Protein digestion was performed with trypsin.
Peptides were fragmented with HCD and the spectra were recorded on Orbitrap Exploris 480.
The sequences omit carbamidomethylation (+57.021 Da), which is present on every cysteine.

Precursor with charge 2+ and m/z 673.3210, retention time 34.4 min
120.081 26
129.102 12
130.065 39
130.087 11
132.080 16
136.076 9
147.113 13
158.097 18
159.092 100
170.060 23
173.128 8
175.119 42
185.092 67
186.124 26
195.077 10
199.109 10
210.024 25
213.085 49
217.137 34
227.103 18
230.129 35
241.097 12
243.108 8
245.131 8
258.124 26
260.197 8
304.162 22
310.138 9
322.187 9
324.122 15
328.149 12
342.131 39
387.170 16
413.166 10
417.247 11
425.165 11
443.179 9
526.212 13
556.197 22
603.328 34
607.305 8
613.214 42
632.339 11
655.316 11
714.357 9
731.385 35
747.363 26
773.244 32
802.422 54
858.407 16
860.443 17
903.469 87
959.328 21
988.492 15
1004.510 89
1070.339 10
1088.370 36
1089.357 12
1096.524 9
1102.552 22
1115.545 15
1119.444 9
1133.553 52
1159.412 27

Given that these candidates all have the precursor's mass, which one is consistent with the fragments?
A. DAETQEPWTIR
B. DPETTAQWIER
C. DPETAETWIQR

B
b and y ions matched to peaks: 1 for A, 12 for B and 7 for C.

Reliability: 99%
Peak assignments: {"y1": 175.119, "y2": 304.162, "y3": 417.247, "y4": 603.328, "y5": 731.385, "y6": 802.422, "y7": 903.469, "y8": 1004.510, "y9": 1133.553, "b2": 213.085, "b3": 342.131, "b4": 443.179, "y5-NH3": 714.357, "y9-H2O": 1115.545, "b2-H2O": 195.077, "b3-H2O": 324.122, "b4-H2O": 425.165, "b5-H2O": 526.212, "a2": 185.092, "PE-CO internal": 199.109, "PE internal": 227.103, "PET-H2O internal": 310.138, "PET internal": 328.149, "imm W": 159.092}